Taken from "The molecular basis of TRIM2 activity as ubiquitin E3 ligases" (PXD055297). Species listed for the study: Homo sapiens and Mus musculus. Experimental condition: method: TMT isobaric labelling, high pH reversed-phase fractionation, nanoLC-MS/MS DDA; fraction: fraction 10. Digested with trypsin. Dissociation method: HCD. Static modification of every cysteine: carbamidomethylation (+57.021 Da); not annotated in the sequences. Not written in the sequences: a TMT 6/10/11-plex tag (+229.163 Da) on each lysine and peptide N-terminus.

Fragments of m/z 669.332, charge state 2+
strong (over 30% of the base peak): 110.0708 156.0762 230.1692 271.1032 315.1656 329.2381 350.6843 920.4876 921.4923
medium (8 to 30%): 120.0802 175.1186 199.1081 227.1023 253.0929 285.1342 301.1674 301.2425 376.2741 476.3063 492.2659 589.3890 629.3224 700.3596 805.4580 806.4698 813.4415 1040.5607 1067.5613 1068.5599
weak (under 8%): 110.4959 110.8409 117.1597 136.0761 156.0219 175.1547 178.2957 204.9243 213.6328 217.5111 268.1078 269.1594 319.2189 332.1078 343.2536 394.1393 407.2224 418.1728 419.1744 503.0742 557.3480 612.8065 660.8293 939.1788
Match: VFITDDFHD
Certainty: almost certain
Runners-up: none
Modified residues: only the fixed ones; Molecular formula: C59[13C]4H89N12[15N]O19; Theoretical neutral mass: 1336.6502 Da; Residues the ladder does not order: T4-D5, H8-D9
Fragment ions: 271.1032 (y2), 418.1728 (y3), 329.2381 (b1), 476.3063 (b2), 589.3890 (b3), 805.4580 (b5), 920.4876 (b6), 1067.5613 (b7), 253.0929 (y2-H2O), 301.2425 (a1), 332.1078 (internal-TDD), 110.0708 (imm(H)), 120.0802 (imm(F)), 230.1692 (intact tag)